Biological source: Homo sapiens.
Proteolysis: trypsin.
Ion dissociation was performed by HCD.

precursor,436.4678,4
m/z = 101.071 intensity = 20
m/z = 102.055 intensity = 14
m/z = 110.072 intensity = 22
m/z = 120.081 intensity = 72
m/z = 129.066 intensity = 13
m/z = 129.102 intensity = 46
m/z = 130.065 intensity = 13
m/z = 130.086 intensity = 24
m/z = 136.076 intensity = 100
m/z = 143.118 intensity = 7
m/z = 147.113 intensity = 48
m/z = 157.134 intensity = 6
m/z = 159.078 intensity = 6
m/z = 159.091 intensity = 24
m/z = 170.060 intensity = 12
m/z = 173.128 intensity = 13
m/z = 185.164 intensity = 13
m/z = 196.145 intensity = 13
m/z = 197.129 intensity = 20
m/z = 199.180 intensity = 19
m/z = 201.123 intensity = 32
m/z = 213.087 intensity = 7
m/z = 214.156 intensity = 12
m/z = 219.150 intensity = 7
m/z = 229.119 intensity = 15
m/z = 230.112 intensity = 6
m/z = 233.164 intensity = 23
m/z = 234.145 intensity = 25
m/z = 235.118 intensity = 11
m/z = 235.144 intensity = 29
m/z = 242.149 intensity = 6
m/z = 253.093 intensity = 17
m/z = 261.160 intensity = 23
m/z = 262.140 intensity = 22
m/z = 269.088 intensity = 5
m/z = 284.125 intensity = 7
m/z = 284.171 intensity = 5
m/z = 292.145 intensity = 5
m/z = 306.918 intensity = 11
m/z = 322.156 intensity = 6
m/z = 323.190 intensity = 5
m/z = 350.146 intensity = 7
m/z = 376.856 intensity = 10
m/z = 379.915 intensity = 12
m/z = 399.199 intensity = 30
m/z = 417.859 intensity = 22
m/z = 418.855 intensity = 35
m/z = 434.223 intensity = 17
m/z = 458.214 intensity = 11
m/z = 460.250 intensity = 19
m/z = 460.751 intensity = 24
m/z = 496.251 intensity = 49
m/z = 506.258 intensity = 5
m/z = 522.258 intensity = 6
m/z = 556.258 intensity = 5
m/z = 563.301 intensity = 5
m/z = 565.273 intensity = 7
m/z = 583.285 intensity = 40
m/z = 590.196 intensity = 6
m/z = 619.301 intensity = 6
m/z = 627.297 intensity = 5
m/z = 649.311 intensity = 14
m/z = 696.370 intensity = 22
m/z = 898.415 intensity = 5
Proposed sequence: VYWDNGAQIISPHDK 0.90
Chemical formula: C79H115N21O24
Precursor mass error: -0.2 ppm
Backbone bonds with an ion: 6 of 14
Source protein: Phosphopentomutase (PGM2, Q96G03)
Residues: 176-190
Taxon: Homo sapiens
Neutral mass: 1741.842 Da
Order not shown by the fragments: V1-I9
Ion assignments:
m/z 136.08: imm. Y
m/z 496.25: y4
m/z 147.11: y1
m/z 129.10: y1-H2O
m/z 583.29: y5
m/z 201.12: int IS
m/z 399.20: y3
m/z 235.14: a2
m/z 130.09: y1-NH3
m/z 159.09: imm. W
m/z 262.14: y2
m/z 696.37: y6
m/z 110.07: imm. H
m/z 101.07: imm. Q
m/z 460.25: y8-H2O++
m/z 253.09: int HD
m/z 129.07: int GA
m/z 173.13: int IS-CO
m/z 214.16: int QI-CO
m/z 235.12: int PH
m/z 350.15: int PHD
m/z 565.27: y5-H2O
m/z 242.15: int QI
m/z 292.15: y5++